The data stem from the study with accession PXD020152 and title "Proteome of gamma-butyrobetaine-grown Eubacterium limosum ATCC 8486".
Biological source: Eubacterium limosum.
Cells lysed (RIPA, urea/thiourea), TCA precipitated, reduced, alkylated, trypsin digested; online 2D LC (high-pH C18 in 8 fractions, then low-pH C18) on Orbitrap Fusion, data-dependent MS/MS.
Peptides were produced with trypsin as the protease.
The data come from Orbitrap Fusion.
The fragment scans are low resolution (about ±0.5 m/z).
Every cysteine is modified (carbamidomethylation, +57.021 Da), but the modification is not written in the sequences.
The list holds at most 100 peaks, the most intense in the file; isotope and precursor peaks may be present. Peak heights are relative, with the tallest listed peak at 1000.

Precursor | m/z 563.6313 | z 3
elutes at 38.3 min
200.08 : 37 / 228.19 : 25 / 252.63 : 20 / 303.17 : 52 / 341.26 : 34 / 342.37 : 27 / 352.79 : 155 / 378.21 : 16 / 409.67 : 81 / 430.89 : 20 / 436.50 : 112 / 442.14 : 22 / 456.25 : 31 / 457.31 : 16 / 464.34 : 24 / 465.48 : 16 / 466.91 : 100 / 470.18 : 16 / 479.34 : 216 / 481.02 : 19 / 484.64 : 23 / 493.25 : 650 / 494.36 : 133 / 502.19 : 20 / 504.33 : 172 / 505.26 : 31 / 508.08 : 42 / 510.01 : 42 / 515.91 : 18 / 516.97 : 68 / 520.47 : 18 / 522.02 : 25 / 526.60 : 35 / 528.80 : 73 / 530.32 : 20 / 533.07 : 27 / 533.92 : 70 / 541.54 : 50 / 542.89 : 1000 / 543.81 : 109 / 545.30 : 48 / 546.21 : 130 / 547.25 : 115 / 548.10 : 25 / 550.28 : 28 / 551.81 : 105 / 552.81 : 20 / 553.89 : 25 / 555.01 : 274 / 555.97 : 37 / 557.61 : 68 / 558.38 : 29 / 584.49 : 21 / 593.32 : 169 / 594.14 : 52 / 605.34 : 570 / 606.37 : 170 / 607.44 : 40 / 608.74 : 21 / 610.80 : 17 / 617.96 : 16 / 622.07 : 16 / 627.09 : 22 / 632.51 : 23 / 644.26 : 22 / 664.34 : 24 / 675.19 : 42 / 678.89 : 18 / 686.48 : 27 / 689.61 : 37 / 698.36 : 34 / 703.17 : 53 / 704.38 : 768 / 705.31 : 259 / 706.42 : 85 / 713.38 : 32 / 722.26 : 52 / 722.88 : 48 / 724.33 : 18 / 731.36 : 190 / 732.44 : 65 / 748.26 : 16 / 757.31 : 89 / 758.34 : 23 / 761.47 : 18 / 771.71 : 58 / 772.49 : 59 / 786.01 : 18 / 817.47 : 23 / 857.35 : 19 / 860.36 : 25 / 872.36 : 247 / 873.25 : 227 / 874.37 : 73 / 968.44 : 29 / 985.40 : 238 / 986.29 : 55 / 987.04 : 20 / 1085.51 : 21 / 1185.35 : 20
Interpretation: NLLDDGQ[Deamidated]DIVTPLFK
Confidence in the match: highly likely, 90%
Alternative assignments: N[Deamidated]LLDDGQDIVTPLFK (less likely, 5%)
The site of the modification is ambiguous.
Formula: C76H121N17O26
Monoisotopic mass: 1687.8669 Da
Precursor error: +3.1 ppm
Explained intensity: 61%
Cleavages seen: 9 of 14
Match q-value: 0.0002
Precursor neutral mass: 1687.872 Da
Stretches of unproven order: N1-L2, D5-Q7, P12-L13, F14-K15
Fragment ions, taking the likeliest candidate: y(4) (504.33); y(5) +T (605.34); y(5)(2+) (303.17); y(6) +V (704.38); y(6)(2+) (352.79); y(7) +I (817.47); y(7)(2+) (409.67); y(8)(2+) +D (466.91); y(13)(2+) (731.36); b(2) +NL (228.19); b(3) +L (341.26); b(4) +D (456.25); b(7) +DGQ[Deamidated] (757.31); b(8) +D (872.36); b(8)(2+) (436.50); b(9) +I (985.40); b(9)(2+) (493.25); b(10)(2+) +V (542.89); b(11)(2+) +T (593.32); b(13)(2+) +PL (698.36); b(9)-NH3 (968.44); a(2) (200.08); y(4) isotope (505.26); y(5) isotope (606.37); y(6) isotope (705.31); b(7) isotope (758.34); b(9) isotope (986.29)